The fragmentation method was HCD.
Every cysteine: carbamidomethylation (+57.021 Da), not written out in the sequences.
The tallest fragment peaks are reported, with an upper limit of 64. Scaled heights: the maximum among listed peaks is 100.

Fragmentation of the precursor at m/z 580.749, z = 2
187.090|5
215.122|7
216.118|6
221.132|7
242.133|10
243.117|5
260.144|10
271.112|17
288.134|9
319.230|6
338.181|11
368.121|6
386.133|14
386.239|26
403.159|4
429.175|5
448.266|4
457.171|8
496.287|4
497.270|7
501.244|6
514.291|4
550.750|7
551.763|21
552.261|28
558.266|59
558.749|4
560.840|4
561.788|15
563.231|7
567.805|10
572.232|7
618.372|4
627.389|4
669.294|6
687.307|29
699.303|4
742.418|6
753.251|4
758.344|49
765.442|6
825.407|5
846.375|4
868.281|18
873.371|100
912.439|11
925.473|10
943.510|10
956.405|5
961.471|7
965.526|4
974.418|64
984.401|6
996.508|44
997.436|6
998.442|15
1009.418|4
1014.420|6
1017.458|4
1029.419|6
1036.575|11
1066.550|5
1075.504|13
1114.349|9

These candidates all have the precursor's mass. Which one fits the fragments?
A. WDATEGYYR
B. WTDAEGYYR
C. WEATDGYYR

The answer is B, WTDAEGYYR. The counts of b and y ions that match are 5 for A, 9 for B and 4 for C.

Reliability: 0.99
Assignments:
| m/z | ion |
|---|---|
| 873.371 | y_7 |
| 974.418 | y_8 |
| 558.266 | y_4 |
| 758.344 | y_6 |
| 687.307 | y_5 |
| 338.181 | y_2 |
| 288.134 | b_2 |
| 501.244 | y_3 |
| 669.294 | y_5-H2O |
| 956.405 | y_8-H2O |
| 403.159 | b_3 |